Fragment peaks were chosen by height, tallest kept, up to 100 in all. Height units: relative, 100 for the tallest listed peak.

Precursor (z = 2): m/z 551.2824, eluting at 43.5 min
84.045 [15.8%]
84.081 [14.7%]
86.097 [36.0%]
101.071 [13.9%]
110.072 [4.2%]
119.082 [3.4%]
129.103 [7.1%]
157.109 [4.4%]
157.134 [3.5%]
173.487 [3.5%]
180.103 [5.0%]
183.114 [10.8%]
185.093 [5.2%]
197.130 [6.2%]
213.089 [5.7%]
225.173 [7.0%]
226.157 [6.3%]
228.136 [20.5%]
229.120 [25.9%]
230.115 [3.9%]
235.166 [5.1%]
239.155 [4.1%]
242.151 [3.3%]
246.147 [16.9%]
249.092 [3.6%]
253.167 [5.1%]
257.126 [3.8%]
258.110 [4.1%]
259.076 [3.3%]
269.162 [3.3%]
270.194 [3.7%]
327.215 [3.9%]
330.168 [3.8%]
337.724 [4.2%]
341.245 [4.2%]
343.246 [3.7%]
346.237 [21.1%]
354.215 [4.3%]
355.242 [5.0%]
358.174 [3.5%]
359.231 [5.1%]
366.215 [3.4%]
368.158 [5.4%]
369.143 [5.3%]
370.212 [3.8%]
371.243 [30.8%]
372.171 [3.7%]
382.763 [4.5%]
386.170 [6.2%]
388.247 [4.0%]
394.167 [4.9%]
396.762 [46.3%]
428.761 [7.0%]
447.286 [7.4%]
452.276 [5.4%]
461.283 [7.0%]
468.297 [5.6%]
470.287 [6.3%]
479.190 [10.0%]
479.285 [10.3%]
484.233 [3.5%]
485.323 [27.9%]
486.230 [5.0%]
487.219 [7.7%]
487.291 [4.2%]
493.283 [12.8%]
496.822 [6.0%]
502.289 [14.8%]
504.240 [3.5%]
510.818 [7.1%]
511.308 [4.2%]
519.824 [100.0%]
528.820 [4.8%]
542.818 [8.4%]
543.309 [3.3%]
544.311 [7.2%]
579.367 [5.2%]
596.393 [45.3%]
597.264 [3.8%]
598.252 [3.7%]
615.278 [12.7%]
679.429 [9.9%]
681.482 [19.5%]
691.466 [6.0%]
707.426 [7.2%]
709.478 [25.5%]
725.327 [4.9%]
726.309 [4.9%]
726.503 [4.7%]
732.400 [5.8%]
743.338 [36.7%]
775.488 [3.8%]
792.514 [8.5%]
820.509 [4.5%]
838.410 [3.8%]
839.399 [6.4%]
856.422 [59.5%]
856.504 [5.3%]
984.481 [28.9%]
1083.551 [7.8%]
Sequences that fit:
  TQQEQQIQV (firm)
From protein: Transcriptional regulator QRICH1 (QRICH1, Q2TAL8); Protein positions: 88-96
Explained peaks: 84.045: immonium E-H2O | 86.097: immonium L/I | 101.071: immonium Q | 213.089: b2-NH3 | 228.136: y2-H2O | 229.120: y2-NH3 | 230.115: b2 | 246.147: y2 | 358.174: b3 | 359.231: y3 | 368.158: int QQE-H2O | 370.212: int QQI | 386.170: int QQE | 487.219: b4 | 487.291: y4 | 597.264: b5-H2O | 598.252: b5-NH3 | 615.278: b5 | 725.327: b6-H2O | 726.309: b6-NH3 | 743.338: b6 | 838.410: b7-H2O | 839.399: b7-NH3 | 856.422: b7 | 984.481: b8
Probably mixed in: RLTPKLM(ox)EV, 2+, precursor 551.82. Ions: 270.194: b2 | 371.243: b3 | 394.167: y3 | 468.297: b4 | 596.393: b5 | 709.478: b6 | 732.400: y6

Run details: Taxon: Homo sapiens. The sample: run type: fraction series; strain: SK-N-MC expressing HLA-A*02:01; material: cells; health: Ewing sarcoma; treatment: untreated; extract: HLA class I peptides (bb7.2 immunoprecipitation); fraction: 2. Digestion protocol: none (no protease). The instrument was Orbitrap Fusion.